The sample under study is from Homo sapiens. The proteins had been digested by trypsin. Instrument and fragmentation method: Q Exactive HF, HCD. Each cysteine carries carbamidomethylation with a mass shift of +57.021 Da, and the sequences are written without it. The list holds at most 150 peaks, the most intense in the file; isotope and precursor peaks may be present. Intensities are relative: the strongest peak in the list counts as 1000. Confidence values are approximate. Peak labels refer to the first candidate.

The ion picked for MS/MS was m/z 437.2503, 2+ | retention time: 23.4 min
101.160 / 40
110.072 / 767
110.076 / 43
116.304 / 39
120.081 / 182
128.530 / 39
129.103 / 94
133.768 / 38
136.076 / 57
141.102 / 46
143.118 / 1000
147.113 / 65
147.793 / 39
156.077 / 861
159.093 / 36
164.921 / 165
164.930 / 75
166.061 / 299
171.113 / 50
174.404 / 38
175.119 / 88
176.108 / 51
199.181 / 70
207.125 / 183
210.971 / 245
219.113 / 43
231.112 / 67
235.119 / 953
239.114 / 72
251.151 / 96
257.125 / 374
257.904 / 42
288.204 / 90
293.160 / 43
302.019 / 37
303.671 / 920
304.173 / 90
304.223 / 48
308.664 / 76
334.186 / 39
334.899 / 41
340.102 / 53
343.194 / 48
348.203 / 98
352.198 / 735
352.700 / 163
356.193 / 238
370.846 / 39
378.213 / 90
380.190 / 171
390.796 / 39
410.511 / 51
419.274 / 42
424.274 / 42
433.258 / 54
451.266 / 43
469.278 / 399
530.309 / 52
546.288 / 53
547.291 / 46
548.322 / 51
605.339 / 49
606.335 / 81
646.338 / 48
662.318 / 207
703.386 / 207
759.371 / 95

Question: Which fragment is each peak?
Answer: 156.077 y1; 257.125 y2; 356.193 y3; 469.278 y4; 606.335 y5; 303.671 y5^2; 703.386 y6; 352.198 y6^2; 171.113 b2; 239.114 y2-H2O; 451.266 y4-H2O; 343.194 y6-H2O^2; 143.118 a2; 207.125 internal PH-CO; 235.119 internal PH; 251.151 internal HL; 348.203 internal IPH; 548.322 internal PHLVT; 110.072 immonium H; 304.173 y5^2 isotope; 352.700 y6^2 isotope

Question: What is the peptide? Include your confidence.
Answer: GIPHLVTH
Posterior probability: 0.99

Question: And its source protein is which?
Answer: Small ribosomal subunit protein eS4, X isoform (RPS4X, P62701), residues 135 to 142; the same sequence is also encoded elsewhere (other genes: 2).

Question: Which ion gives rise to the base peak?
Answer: The peak at m/z 143.118 is assigned to a2, which represents the first 2 residues (GI), charge 1+, minus CO.